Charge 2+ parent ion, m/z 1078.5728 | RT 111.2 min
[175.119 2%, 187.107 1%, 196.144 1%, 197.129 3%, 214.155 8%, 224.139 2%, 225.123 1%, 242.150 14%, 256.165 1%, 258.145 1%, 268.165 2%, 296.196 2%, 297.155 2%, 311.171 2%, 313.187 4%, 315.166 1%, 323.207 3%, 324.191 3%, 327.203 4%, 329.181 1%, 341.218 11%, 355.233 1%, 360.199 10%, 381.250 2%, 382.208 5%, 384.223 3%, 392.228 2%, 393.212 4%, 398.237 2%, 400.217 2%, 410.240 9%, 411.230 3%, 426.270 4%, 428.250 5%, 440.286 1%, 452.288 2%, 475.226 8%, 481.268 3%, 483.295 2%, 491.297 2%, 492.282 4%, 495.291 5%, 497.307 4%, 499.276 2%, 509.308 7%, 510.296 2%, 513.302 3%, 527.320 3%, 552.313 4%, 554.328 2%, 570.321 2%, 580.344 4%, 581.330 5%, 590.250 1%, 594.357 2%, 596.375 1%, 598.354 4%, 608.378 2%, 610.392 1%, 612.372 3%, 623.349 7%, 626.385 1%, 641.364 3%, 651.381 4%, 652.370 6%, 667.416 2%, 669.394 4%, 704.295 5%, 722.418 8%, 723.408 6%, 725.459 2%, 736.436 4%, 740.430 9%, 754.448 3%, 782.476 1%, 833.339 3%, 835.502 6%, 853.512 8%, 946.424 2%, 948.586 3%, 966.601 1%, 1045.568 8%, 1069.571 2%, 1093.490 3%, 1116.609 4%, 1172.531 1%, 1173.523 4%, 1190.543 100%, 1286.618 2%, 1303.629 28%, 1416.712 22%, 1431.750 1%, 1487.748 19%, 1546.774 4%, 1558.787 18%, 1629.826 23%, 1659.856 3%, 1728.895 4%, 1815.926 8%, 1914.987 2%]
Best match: QLVSVAAALIPFLENDDANR [firm, 99%]
Molecular formula: C95H154N26O31
Monoisotopic mass: 2155.1273 Da
Error: +1.7 ppm
Matched intensity: 76%
Bonds covered: 17 of 19
From protein: DNA-directed RNA polymerase subunit beta (rpoB, A1B015)
Residues: 683-702
Protein's organism: Paracoccus denitrificans
Observed mass: 2155.131 Da
Residues whose order the peaks leave open: Q1-L2, A18-N19
Fragment matches: 175.12 (y1+), 360.20 (y3+), 475.23 (y4+), 590.25 (y5+), 704.30 (y6+), 833.34 (y7+), 946.42 (y8+), 1093.49 (y9+), 1190.54 (y10+), 1303.63 (y11+), 1416.71 (y12+), 1487.75 (y13+), 1558.79 (y14+), 1629.83 (y15+), 1728.90 (y16+), 1815.93 (y17+), 1914.99 (y18+), 242.15 (b2+), 341.22 (b3+), 428.25 (b4+), 527.32 (b5+), 598.35 (b6+), 669.39 (b7+), 740.43 (b8+), 853.51 (b9+), 966.60 (b10+), 1172.53 (y10-H2O+), 1173.52 (y10-NH3+), 224.14 (b2-H2O+), 225.12 (b2-NH3+), 323.21 (b3-H2O+), 324.19 (b3-NH3+), 410.24 (b4-H2O+), 509.31 (b5-H2O+), 510.30 (b5-NH3+), 580.34 (b6-H2O+), 581.33 (b6-NH3+), 651.38 (b7-H2O+), 652.37 (b7-NH3+), 722.42 (b8-H2O+), 723.41 (b8-NH3+), 835.50 (b9-H2O+), 948.59 (b10-H2O+), 214.16 (a2+), 1069.57 (precursor-H2O++), 187.11 (VS internal), 256.17 (AAL internal), 258.15 (SVA internal), 313.19 (VAAA internal), 327.20 (AAAL internal), 329.18 (SVAA internal)

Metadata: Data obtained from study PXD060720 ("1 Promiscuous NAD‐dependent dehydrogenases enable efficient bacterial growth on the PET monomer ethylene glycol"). Biological source: Paracoccus denitrificans SD1. Experimental condition: material: cells. The protease used was trypsin. Data were collected with HCD fragmentation on Orbitrap Exploris 480.